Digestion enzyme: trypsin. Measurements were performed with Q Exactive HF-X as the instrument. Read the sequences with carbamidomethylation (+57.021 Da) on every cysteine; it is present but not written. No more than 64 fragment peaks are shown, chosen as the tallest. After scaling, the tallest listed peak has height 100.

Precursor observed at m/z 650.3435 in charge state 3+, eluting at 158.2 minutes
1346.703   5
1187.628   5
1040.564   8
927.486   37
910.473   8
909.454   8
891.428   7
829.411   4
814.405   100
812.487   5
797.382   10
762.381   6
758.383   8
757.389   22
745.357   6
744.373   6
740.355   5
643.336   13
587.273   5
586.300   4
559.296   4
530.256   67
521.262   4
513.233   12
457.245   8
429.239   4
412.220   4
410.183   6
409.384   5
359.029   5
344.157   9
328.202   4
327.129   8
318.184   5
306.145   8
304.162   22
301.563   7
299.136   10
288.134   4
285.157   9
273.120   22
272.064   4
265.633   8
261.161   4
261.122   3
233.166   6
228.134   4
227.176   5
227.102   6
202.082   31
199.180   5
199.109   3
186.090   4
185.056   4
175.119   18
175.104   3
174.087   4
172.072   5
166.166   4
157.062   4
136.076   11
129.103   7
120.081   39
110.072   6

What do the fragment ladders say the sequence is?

Precursor record: m/z 650.3435 | charge 3+ | neutral mass 1948.009 Da.

The y-ion series, read from the C-terminus, with a start of 19.018 (water plus a proton):
y1 175.119: +156.101 = R
y2 304.162: +129.043 = E
y4 530.256: +226.094 = a gap consistent with E + P
y5 643.336: +113.080 = L/I
y6 757.389: +114.053 = N
y7 814.405: +57.016 = G
y8 927.486: +113.081 = L/I
y9 1040.564: +113.078 = L/I
y10 1187.628: +147.064 = F
Delta (MH+ - last y): 761.39 = a gap, not read here

The b series is read from the N-terminus and starts from a proton (1.007):
b2 202.082: +201.075 = a gap consistent with N + S
b3 273.120: +71.038 = A
b4 344.157: +71.037 = A
b5 457.245: +113.088 = L/I
b? 762.381: +305.136 = a gap, not read here
b? 909.454: +147.073 = F

Putting the steps together: (201.075 Da)AAL(305.136 Da)FLLGNL(226.094 Da)ER. This is not a full sequence. Read L as L or I.

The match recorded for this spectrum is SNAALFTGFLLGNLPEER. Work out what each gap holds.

SN accounts for the 201.075 gap (calc. 201.075).
FTG accounts for the 305.136 gap (calc. 305.138).
PE accounts for the 226.094 gap (calc. 226.095).
Total: 1948.005 Da calculated, 1948.009 Da from the precursor.

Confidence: high
Labelled peaks:
* 120.081 = imm F
* 172.072 = internal-GN
* 174.087 = a2
* 175.119 = y1
* 185.056 = b2-NH3
* 199.109 = internal-PE-CO
* 199.180 = internal-LL-CO
* 202.082 = b2
* 227.102 = internal-PE
* 227.176 = internal-LL
* 228.134 = internal-NL
* 233.166 = internal-LF-CO
* 261.161 = internal-LF
* 265.633 = y4++
* 273.120 = b3
* 285.157 = internal-LGN
* 288.134 = internal-FTG-H2O
* 304.162 = y2
* 306.145 = internal-FTG
* 318.184 = internal-GFL
* 327.129 = b4-NH3
* 344.157 = b4
* 457.245 = b5
* 513.233 = y4-NH3
* 530.256 = y4
* 586.300 = b6-H2O
* 587.273 = b6-NH3
* 643.336 = y5
* 740.355 = y6-NH3
* 744.373 = b8-H2O
* 745.357 = b8-NH3
* 757.389 = y6
* 762.381 = b8
* 797.382 = y7-NH3
* 814.405 = y7
* 891.428 = b9-H2O
* 909.454 = b9
* 910.473 = y8-NH3
* 927.486 = y8
* 1040.564 = y9
* 1187.628 = y10